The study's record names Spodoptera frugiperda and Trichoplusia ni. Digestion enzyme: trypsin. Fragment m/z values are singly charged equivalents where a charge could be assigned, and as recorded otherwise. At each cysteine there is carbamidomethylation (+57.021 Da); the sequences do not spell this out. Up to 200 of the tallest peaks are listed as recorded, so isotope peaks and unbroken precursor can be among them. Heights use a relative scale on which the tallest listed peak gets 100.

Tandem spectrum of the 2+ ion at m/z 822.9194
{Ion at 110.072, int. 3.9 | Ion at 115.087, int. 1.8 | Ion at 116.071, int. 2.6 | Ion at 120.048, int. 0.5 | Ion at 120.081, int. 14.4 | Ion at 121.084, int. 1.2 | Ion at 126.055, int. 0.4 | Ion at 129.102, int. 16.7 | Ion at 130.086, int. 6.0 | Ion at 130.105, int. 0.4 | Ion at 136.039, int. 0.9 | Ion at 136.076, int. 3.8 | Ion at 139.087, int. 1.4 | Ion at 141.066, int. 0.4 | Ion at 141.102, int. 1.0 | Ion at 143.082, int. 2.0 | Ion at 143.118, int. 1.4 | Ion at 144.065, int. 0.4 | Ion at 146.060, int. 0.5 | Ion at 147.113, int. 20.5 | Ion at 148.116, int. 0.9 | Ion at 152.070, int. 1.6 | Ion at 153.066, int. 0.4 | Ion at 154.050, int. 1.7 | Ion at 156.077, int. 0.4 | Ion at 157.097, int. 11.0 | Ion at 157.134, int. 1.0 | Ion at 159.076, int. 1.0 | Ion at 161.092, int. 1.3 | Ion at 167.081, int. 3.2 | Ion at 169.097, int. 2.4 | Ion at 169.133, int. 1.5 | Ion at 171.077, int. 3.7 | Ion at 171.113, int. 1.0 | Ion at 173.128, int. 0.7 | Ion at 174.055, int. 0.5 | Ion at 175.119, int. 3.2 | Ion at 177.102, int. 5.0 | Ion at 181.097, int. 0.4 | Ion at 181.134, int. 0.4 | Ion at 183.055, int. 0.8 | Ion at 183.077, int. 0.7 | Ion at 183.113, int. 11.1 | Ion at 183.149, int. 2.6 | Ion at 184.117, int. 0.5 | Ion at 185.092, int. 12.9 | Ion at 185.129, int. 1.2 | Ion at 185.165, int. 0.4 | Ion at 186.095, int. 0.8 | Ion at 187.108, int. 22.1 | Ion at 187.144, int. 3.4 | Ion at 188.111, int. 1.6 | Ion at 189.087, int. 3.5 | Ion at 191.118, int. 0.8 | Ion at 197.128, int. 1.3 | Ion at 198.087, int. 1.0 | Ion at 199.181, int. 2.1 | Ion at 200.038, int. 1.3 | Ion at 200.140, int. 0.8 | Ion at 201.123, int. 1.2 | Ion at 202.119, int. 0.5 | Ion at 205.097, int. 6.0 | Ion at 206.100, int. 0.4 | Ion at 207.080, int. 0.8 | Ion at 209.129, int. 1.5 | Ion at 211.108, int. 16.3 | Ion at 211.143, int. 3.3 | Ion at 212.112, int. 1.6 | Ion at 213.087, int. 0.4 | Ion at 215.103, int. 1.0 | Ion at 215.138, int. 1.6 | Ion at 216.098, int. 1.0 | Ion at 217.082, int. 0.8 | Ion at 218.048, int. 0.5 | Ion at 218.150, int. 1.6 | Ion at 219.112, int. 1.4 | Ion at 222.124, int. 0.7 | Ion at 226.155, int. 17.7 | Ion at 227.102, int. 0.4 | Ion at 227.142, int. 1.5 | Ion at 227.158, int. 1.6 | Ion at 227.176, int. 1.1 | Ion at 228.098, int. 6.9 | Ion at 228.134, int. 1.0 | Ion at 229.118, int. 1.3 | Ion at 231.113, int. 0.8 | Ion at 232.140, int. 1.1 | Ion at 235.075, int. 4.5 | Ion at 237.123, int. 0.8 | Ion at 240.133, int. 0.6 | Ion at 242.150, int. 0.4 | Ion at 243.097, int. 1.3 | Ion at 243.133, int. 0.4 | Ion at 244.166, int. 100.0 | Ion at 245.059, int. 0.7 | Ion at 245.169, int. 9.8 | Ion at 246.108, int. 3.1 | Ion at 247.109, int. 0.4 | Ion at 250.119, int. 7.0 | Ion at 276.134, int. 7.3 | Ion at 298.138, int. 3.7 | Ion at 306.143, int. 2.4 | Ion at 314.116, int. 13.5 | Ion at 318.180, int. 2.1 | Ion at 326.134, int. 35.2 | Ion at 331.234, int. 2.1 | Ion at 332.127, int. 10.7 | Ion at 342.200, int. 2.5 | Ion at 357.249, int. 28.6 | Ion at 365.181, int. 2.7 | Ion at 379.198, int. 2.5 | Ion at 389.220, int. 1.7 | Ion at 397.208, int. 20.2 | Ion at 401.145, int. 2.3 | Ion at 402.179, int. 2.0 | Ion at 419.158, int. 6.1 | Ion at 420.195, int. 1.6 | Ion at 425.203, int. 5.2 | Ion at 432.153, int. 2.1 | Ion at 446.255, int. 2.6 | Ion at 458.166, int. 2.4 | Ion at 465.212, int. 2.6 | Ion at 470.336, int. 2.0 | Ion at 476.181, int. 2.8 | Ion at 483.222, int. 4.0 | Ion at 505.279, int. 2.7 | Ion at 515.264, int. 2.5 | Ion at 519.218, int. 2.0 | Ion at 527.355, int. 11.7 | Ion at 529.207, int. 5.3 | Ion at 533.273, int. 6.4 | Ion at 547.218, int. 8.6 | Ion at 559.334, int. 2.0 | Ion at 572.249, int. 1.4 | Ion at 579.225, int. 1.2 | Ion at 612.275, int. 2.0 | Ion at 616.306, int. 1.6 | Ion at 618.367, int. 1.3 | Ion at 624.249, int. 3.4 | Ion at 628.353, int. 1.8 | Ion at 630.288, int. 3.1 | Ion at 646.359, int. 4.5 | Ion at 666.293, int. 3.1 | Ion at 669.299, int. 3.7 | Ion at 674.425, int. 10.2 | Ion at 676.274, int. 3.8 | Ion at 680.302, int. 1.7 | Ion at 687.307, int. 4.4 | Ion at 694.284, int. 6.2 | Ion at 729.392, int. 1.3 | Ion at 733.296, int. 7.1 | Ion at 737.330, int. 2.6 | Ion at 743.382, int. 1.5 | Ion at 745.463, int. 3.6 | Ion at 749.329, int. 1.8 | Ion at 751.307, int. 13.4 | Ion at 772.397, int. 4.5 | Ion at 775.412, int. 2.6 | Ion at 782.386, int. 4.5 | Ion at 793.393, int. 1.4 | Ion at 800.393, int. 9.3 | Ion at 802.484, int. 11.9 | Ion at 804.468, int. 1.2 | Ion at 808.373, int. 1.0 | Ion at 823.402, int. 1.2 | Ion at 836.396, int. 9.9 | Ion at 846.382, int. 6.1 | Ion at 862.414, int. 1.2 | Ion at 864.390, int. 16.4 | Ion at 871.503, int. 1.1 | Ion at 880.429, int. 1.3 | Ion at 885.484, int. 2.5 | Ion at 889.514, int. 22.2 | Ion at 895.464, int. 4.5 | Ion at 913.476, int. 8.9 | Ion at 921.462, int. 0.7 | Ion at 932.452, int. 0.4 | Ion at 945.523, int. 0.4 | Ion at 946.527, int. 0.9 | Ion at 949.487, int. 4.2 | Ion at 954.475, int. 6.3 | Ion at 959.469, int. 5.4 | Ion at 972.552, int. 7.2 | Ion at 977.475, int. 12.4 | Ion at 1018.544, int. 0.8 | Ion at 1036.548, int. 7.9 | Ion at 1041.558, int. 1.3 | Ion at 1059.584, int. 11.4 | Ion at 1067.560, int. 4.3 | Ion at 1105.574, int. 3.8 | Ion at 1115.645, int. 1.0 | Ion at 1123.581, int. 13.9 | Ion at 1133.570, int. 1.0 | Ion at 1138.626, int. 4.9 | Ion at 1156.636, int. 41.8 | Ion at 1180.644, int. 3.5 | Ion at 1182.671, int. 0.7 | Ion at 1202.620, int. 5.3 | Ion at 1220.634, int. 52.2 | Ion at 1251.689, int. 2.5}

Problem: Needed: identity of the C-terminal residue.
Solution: K (lysine).

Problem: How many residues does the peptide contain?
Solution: Residues: 16.

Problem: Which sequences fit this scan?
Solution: [Gln->pyro-Glu]-QVDVPSM[Oxidation]SGAFGILPK [99%]

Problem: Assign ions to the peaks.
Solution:
ion	m/z
imm(F)	120.081
imm(F) M+1	121.084
y1-18	129.102
y1-17	130.086
y1-18 M+1	130.105
GI-28 internal	143.118
y1	147.113
y1 M+1	148.116
PS-28 internal	157.097
PS-18 internal	167.081
VP-28 internal	169.133
GI internal	171.113
FG-28 internal	177.102
a2	183.113
LP-28 internal	183.149
a2 M+1	184.117
PS internal	185.092
PS internal M+1	186.095
VD-28 internal	187.108
VD-28 internal M+1	188.111
AF-28 internal	191.118
VP internal	197.128
SGA-18 internal	198.087
IL-28 internal	199.181
FG internal	205.097
FG internal M+1	206.100
SM[Oxidation]-28 internal	207.080
b2	211.108
LP internal	211.143
b2 M+1	212.112
VD internal	215.103
SGA internal	216.098
AF internal	219.112
y2-18	226.155
y2-17	227.142
y2-18 M+1	227.158
IL internal	227.176
SM[Oxidation] internal	235.075
y2	244.166
y2 M+1	245.169
GAF internal	276.134
a3	298.138
PSM[Oxidation]-18 internal	314.116
FGI internal	318.180
b3	326.134
PSM[Oxidation] internal	332.127
y3	357.249
AFGI internal	389.220
a4	397.208
PSM[Oxidation]S internal	419.158
b4	425.203
y4	470.336
PSM[Oxidation]SG internal	476.181
y5	527.355
PSM[Oxidation]SGA internal	547.218
y6	674.425
y7	745.463
y8	802.484
y9-18	871.503
y9	889.514
y10-64	972.552
y10-18	1018.544
y10	1036.548
y11-64	1059.584
y11-18	1105.574
y11	1123.581
y12-64	1156.636
y12-18	1202.620
y12	1220.634